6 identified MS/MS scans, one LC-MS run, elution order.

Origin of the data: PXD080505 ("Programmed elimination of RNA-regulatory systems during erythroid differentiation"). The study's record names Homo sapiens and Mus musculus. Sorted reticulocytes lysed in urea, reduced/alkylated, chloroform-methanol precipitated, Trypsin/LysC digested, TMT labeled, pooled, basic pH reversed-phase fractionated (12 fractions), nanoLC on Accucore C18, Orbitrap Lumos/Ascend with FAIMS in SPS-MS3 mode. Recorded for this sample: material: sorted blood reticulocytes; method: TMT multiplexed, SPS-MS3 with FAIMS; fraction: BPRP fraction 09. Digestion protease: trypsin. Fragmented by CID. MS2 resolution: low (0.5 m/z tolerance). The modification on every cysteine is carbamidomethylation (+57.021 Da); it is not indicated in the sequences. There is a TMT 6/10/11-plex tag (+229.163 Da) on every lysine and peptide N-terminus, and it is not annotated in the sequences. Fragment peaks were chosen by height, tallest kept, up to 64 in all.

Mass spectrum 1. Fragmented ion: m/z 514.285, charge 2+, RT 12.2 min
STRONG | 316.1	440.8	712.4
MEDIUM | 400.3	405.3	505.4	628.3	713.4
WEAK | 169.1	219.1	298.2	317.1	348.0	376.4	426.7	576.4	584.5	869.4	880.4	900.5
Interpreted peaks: y2 (219.1), y3-H2O (298.2), y3 (316.1), b2 (400.3), precursor-H2O 2+ (505.4), y6 (628.3), b5 (712.4), b5 M+1 (713.4), b7 (880.4)
Proposed peptide: GIPSQPAE
Probability correct: 99%
Calculated monoisotopic mass: 1026.5549 Da
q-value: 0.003
Source protein: Oxysterol-binding protein-related protein 11 (Osbpl11, Q8CI95)
Protein's organism: Mus musculus
Observed mass: 1026.555 Da

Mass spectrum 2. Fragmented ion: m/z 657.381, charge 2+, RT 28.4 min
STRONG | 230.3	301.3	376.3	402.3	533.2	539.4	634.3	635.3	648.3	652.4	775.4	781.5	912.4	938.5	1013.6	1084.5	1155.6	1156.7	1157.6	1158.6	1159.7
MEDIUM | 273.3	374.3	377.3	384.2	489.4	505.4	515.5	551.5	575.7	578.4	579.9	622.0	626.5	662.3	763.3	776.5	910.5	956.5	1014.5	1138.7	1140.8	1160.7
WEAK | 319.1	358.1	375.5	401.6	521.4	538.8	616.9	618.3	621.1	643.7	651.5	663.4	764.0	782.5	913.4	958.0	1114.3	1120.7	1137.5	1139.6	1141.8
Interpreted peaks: a1 (273.3), b1 (301.3), a2 (374.3), y1 (376.3), y1 M+1 (377.3), b2-H2O (384.2), b2 (402.3), a3 (505.4), y2-H2O (521.4), b3 (533.2), y2 (539.4), y3-H2O or a4 (634.3), precursor-H2O 2+ (648.3), y3 (652.4), b4 (662.3), b4 M+1 (663.4), b5 (775.4), b5 M+1 (776.5), y4 (781.5), y4 M+1 (782.5), a6 (910.5), y5 (912.4), y5 M+1 (913.4), b6 (938.5), y6 (1013.6), y6 M+1 (1014.5)
Proposed peptide: ATMELYK
Probability correct: 99%
Calculated monoisotopic mass: 1312.7467 Da
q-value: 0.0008
Observed mass: 1312.747 Da

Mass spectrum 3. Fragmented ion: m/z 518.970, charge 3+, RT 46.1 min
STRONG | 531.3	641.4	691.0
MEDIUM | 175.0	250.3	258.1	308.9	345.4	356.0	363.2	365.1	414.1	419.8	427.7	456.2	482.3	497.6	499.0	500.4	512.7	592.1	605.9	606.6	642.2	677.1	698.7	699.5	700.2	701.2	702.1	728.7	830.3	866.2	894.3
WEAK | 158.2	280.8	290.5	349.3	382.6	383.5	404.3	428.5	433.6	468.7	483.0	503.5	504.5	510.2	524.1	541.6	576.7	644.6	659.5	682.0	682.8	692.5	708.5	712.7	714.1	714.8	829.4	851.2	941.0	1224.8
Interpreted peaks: y1 (175.0), b2 2+ (250.3), y3 (345.4), b4 2+ (363.2), b5 2+ (427.7), b6 2+ (456.2), b2-NH3 (482.3), b2 (499.0), b7 2+ (512.7), y4 (531.3), b8 2+ (605.9), y10 2+ (606.6), b9 2+ (641.4), b10 2+ (691.0), y6 (701.2), y6 M+1 (702.1), y7 (830.3)
Proposed peptide: LRPEEGIWAVR
Probability correct: 99%
Calculated monoisotopic mass: 1553.8881 Da
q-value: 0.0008
Source protein: Tripartite motif-containing protein 10 (Trim10, Q9WUH5)
Protein's organism: Mus musculus
Observed mass: 1553.888 Da

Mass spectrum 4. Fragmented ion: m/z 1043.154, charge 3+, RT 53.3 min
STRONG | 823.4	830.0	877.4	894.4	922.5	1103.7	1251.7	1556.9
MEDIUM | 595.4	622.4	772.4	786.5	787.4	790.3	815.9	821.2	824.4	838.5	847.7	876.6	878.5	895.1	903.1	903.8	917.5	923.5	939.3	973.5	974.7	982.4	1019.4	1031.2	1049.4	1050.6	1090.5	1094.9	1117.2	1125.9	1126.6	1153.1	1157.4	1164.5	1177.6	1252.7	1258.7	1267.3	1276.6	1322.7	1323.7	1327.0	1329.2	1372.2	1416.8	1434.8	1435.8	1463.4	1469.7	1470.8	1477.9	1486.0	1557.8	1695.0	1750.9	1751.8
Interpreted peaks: b3 (595.4), y7-H2O (772.4), b13 2+ (786.5), y7 (790.3), b14-H2O 2+ (821.2), b5 (823.4), b5 M+1 (824.4), b14 2+ (830.0), y16-H2O 2+ (838.5), y16 2+ (847.7), y8 (877.4), y8 M+1 (878.5), b15-H2O 2+ or a6 (894.4), b15 2+ (903.8), y18-H2O 2+ (917.5), b6 (922.5), b6 M+1 (923.5), b16 2+ (939.3), b17-H2O 2+ (973.5), b17 2+ (982.4), b18-H2O 2+ (1031.2), y10 (1049.4), y10 M+1 (1050.6), b8 (1090.5), y22 2+ (1103.7), b20-H2O 2+ (1117.2), b20 2+ (1125.9), y23 2+ (1153.1), y11 (1164.5), b9 (1177.6), y12 (1251.7), y12 M+1 (1252.7), b10-H2O or y25-NH3 2+ (1258.7), y25 2+ (1267.3), b10 (1276.6), y13 (1322.7), y13 M+1 (1323.7), b25 2+ (1372.2), b12-H2O (1416.8), b12 (1434.8), b12 M+1 (1435.8), y14 (1469.7), y14 M+1 (1470.8), y15 (1556.9), y15 M+1 (1557.8), y17 (1750.9), y17 M+1 (1751.8)
Proposed peptide: YSDVEVPASVTGHSFASDGDSGTCSPLR
Probability correct: 99%
Calculated monoisotopic mass: 3126.4403 Da
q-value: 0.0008
Source protein: Alpha-adducin (Add1, Q9QYC0)
Protein's organism: Mus musculus
Observed mass: 3126.440 Da

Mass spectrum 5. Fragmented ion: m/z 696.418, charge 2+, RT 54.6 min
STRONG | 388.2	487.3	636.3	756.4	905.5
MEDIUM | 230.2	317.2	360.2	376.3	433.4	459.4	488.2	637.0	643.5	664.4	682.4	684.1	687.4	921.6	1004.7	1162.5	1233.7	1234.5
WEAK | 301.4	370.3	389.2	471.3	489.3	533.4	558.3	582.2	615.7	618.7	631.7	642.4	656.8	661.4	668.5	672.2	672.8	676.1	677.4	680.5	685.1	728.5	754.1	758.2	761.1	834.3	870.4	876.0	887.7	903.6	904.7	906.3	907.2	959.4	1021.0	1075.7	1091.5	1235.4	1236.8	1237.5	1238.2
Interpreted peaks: b1 (317.2), a2 (360.2), b2-H2O (370.3), y1 (376.3), b2 (388.2), b2 M+1 (389.2), a3 (459.4), y2-H2O (471.3), b3 (487.3), b3 M+1 (488.2), y2 (489.3), y3 (636.3), precursor-H2O 2+ (687.4), b6 (756.4), b7 (903.6), y6 (905.5), y7 (1004.7), y8 (1075.7)
Proposed peptide: SAVPGDFLK
Probability correct: 98%
Calculated monoisotopic mass: 1390.8226 Da
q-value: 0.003
Source protein: Protein KTI12 homolog (Kti12, Q9D1R2)
Protein's organism: Mus musculus
Observed mass: 1390.821 Da

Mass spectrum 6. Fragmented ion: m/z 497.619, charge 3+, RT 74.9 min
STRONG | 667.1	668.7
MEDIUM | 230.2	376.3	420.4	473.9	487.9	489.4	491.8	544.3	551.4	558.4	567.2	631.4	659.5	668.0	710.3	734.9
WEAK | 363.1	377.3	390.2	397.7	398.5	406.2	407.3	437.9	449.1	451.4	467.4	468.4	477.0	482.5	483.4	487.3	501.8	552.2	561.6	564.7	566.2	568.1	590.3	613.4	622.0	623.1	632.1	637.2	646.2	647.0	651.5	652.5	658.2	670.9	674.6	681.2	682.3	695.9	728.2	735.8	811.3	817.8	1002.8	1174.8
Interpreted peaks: y1 (376.3), y1 M+1 (377.3), b6 2+ (420.4), y2 (489.4), precursor-H2O 3+ (491.8), b8 2+ (558.4), y3 (652.5), b4 (668.7), b7 (1002.8)
Proposed peptide: SFFGGNYIK
Probability correct: 90%
Calculated monoisotopic mass: 1489.8335 Da
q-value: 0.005
Source protein: Cocaine esterase (CES2, O00748)
Protein's organism: Homo sapiens
Observed mass: 1489.835 Da